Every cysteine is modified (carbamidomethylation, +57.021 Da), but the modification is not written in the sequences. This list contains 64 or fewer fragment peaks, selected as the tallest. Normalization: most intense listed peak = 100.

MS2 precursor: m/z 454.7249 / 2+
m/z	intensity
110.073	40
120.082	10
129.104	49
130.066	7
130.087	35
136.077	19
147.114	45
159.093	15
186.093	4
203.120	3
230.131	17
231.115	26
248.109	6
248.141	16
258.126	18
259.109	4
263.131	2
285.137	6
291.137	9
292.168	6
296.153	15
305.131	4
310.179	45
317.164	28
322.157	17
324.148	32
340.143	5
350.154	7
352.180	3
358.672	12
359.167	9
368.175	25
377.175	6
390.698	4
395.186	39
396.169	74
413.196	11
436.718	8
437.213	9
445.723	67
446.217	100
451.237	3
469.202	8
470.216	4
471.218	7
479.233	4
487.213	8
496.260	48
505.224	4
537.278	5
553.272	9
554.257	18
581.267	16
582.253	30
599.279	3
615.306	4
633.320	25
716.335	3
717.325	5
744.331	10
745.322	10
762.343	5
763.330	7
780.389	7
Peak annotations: 147.114 = y1; 310.179 = y2; 496.260 = y3; 633.320 = y4; 317.164 = y4++; 780.389 = y5; 390.698 = y5++; 413.196 = b3; 599.279 = b4; 762.343 = b5; 129.104 = y1-H2O; 130.087 = y1-NH3; 292.168 = y2-H2O; 479.233 = y3-NH3; 615.306 = y4-H2O; 258.126 = b2-H2O; 259.109 = b2-NH3; 395.186 = b3-H2O; 396.169 = b3-NH3; 581.267 = b4-H2O; 582.253 = b4-NH3; 291.137 = b4-H2O++; 744.331 = b5-H2O; 745.322 = b5-NH3; 248.141 = a2; 445.723 = prec-H2O++; 446.217 = prec-NH3++; 285.137 = internal-FH; 296.153 = internal-HW-CO; 322.157 = internal-WY-CO; 324.148 = internal-HW; 350.154 = internal-WY; 471.218 = internal-FHW; 487.213 = internal-HWY; 110.073 = immonium H; 120.082 = immonium F; 136.077 = immonium Y; 159.093 = immonium W
Rank 1: QFHWYK
Conf.: confident
Modified residues: none
Elemental formula: C46H57N11O9
Theoretical neutral mass: 907.4341 Da
Precursor error: +1.3 ppm
Bonds covered: 5 of 5
Protein's organism: Homo sapiens
Precursor neutral mass: 907.435 Da
Order not fixed by the main ion series: none

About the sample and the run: Material from Homo sapiens was analysed. Digestion of the proteins employed trypsin. The peptide ions were fragmented by HCD.